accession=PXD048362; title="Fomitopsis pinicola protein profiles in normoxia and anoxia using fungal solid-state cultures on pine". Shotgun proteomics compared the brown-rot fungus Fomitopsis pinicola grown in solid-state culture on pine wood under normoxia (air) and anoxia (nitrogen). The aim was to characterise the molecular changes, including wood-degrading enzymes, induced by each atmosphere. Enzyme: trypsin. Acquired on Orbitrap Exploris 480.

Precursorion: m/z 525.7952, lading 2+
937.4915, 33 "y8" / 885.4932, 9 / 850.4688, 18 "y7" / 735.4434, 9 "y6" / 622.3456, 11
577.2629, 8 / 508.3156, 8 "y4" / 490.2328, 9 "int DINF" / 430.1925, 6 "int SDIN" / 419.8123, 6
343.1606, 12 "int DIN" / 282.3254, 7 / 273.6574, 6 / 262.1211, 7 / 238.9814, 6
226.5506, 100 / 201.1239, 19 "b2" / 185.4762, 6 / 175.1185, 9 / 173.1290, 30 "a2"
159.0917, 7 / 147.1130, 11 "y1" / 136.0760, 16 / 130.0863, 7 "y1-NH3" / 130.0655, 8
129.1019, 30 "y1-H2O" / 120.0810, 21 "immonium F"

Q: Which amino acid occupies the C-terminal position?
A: Residue: lysine (K).

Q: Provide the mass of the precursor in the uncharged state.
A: 1049.576 Da, which is the difference m/z − 1.00728 multiplied by 2.

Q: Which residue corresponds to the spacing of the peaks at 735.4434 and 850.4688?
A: The gap comes to 115.0254. The residue that fits is aspartate (D), residue mass 115.0269.

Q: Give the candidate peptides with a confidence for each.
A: ISDINFITK - high